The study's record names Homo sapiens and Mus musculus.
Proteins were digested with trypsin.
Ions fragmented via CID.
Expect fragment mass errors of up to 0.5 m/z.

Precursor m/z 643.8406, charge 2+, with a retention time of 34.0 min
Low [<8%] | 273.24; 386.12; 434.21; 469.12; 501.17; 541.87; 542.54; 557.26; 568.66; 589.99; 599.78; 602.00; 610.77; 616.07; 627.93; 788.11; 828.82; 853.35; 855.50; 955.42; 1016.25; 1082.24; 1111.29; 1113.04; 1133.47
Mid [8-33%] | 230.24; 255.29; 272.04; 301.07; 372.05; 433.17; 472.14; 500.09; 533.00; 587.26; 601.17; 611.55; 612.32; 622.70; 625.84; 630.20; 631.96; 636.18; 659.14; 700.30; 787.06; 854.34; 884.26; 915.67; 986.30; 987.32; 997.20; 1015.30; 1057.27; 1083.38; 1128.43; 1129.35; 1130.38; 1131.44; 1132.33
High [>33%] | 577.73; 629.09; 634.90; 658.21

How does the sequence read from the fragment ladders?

With a charge of 2+, the precursor at m/z 643.8406 amounts to 1285.667 Da as a neutral molecule.

The y ions, taken from the C-terminus, build up from water plus a proton (19.018):
y2 272.04: +253.02 = tentatively P + R, order unknown
y? 587.26: +315.22 = tentatively E + W, order unknown
y? 658.21: +70.95 = A
y? 787.06: +128.85 = E
y? 986.30: +199.24 = tentatively A + Q, order unknown
How far from the last y ion to MH+? 300.37 = A with the terminal +229.16

b-ion ladder, read starting at the N-terminus, from a single proton (1.007):
b1 301.07: +300.06 = A with the terminal +229.16
b2 372.05: +70.98 = A
b3 500.09: +128.04 = Q
b4 629.09: +129.00 = E
b5 700.30: +71.21 = A
b7 884.26: +183.96 = tentatively A + L/I, or P + S, order unknown
b8 1015.30: +131.04 = M
Step from the last b ion to MH+ less water: 253.36 = tentatively P + R, order unknown

Together the steps give [TMT6plex]-AAQEA[183.96 Da]M[253.02 Da], with each open stretch written as its mass.

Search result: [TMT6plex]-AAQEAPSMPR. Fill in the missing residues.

PS weighs 184.085, for the gap of 183.96.
PR weighs 253.154, for the gap of 253.02.
Total: 1285.665 Da calculated, 1285.667 Da from the precursor.

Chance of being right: 99%
Fragment assignments:
629.09,b4
658.21,y6
634.90,precursor-H2O 2+
700.30,b5
659.14,y6 M+1
1015.30,b8
587.26,y5
986.30,y9
301.07,b1
630.20,b4 M+1
372.05,b2
500.09,b3
884.26,b7
787.06,y7
601.17,a4
997.20,b8-H2O
472.14,a3
272.04,y2
1016.25,b8 M+1
501.17,b3 M+1
386.12,y3-NH3
788.11,y7 M+1